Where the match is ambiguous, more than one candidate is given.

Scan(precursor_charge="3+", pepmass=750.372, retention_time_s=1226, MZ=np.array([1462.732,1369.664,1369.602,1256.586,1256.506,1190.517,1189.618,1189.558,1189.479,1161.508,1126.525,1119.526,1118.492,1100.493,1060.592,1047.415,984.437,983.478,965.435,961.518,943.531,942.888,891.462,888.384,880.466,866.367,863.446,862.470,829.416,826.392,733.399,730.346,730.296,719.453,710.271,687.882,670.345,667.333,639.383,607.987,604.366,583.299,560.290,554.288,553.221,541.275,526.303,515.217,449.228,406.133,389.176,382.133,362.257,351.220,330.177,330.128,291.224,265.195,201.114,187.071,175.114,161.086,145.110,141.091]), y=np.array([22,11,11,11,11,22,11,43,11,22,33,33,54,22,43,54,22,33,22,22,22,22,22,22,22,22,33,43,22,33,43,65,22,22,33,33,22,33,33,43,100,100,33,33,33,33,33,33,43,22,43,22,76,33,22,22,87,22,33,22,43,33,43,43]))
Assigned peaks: 291.224 y1, 362.257 y2, 604.366 y4, 733.399 y5, 862.470 y6, 961.518 y7, 1060.592 y8, 526.303 b3, 583.299 b4, 730.346 b5, 1118.492 b9, 1189.558 b10, 943.531 y7-H2O, 983.478 b8-CH4SO, 1100.493 b9-H2O, 1369.664 b12-H2O, 351.220 a2, 389.176 internal TTDA, 145.110 whole tag
ID: [+144.1021]-SFFGM[+15.9949]TTDAAVVEENQAK[+144.1021]
Estimated probability: 99%
Runners-up: n/a
Calculated mass: 2248.0925 Da | Matched intensity: 43% | Observed mass: 2248.094 Da

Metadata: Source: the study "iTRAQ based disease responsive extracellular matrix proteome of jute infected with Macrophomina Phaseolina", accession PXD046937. Taxon: Corchorus olitorius. Experimental condition: run type: fraction series; material: seedling extracellular matrix; extract: CaCl2-extracted cell wall proteins; itraq mix: uninfected control (114), Macrophomina phaseolina infected 24 h (115), 48 h (116), 96 h (117); fraction: SCX fraction 7. Peptides were generated by digestion with trypsin. Data were collected on TripleTOF 6600.